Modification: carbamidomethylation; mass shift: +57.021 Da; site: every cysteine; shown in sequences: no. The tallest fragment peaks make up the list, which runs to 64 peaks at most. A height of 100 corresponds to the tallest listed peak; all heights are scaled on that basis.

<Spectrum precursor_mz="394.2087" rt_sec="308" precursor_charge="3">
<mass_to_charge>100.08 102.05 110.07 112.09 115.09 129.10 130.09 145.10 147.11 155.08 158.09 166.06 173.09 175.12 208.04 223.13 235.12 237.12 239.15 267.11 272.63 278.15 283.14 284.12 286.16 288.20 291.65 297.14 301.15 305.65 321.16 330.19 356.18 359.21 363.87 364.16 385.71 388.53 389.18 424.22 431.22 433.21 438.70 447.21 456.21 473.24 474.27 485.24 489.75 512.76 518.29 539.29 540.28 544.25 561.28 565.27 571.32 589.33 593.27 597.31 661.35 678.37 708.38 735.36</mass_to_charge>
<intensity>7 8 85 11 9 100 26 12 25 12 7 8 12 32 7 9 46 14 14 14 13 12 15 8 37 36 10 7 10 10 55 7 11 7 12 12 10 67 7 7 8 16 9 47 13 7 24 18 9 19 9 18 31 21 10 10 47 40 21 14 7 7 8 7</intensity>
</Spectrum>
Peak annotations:
| m/z | ion |
|---|---|
| 175.12 | y1 +R |
| 288.20 | y2 +L |
| 474.27 | y4 +GE |
| 571.32 | y5 +P |
| 286.16 | y5²⁺ |
| 708.38 | y6 +H |
| 512.76 | y8²⁺ +CR |
| 473.24 | b3 +RCR |
| 237.12 | b3²⁺ |
| 305.65 | b4²⁺ +H |
| 447.21 | b7²⁺ +PGE |
| 158.09 | y1-NH3 |
| 456.21 | b3-NH3 |
| 593.27 | b4-NH3 |
| 297.14 | b4-NH3²⁺ |
| 438.70 | b7-NH3²⁺ |
| 388.53 | p-NH3³⁺ |
| 284.12 | PGE internal |
| 102.05 | E immonium |
| 110.07 | H immonium |
| 112.09 | R-NH3 immonium |
Sequence: RCRHPGELR (very strong)
Mods: only the fixed ones
Chemical formula: C47H81N21O13S
Precursor mass error: -0.1 ppm
Bond coverage: 6 of 8
Stretches of unproven order: C2-R3, G6-E7

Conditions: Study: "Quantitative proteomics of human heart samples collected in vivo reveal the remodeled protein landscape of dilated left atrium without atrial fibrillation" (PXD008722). Taxon: Homo sapiens. Conditions of this sample: material: right atrium biopsy; clinical group: mitral valve regurgitation; fraction: 8. Protease for the digest: trypsin. Fragmentation: HCD; instrument: Q Exactive.